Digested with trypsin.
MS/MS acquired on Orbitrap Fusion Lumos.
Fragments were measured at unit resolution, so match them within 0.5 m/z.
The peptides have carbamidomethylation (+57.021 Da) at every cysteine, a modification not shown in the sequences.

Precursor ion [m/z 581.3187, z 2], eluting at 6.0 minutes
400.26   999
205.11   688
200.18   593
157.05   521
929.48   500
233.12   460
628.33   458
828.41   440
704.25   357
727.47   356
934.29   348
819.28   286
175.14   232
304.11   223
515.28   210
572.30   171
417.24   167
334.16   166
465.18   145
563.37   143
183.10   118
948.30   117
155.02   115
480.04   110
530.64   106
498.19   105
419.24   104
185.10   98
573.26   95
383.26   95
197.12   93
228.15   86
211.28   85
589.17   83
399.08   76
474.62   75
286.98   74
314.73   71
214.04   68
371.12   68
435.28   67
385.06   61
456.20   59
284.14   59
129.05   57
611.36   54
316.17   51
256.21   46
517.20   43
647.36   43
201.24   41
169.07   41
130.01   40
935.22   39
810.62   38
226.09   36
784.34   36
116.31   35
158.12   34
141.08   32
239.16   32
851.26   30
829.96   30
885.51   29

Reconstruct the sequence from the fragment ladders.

The uncharged mass of the precursor at m/z 581.3187 (2+) is 1160.623 Da.

The y ions, taken from the C-terminus, build up from water plus a proton (19.018):
y1 175.14: +156.12 = R
y3 400.26: +225.12 = a gap that fits K/Q + P (order open)
y4 515.28: +115.02 = D
y5 628.33: +113.05 = L/I
y6 727.47: +99.14 = V
y7 828.41: +100.94 = T
y8 929.48: +101.07 = T
From: last y ion; to: whole peptide (MH+); difference: 232.15 = a gap that fits M + T (order open)

b-ion series, N-terminus onward, starting at 1.007 (a proton):
b2 233.12: +232.11 = a gap that fits M + T (order open)
b3 334.16: +101.04 = T
b4 435.28: +101.12 = T
b6 647.36: +212.08 = a gap that fits D + P, or L/I + V (order open)

Together the steps give <gap 232.11>TTVLD<gap 225.12>R, with each open stretch written as its mass. Any L could be I.

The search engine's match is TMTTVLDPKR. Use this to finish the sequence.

TM accounts for the 232.11 gap (calc. 232.088).
PK accounts for the 225.12 gap (calc. 225.148).
Total: 1160.622 Da calculated, 1160.623 Da from the precursor.

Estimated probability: 99%
What each peak is:
y1-H2O	157.05
y1	175.14
a2	205.11
b2	233.12
y5^2	314.73
b3-H2O	316.17
b3	334.16
y3-NH3	383.26
y3	400.26
b4-H2O	417.24
b4	435.28
y8^2	465.18
y4-NH3	498.19
y4	515.28
prec-H2O^2	572.30
y5-NH3	611.36
y5	628.33
b6	647.36
y6	727.47
y7-H2O	810.62
y7	828.41
y8	929.48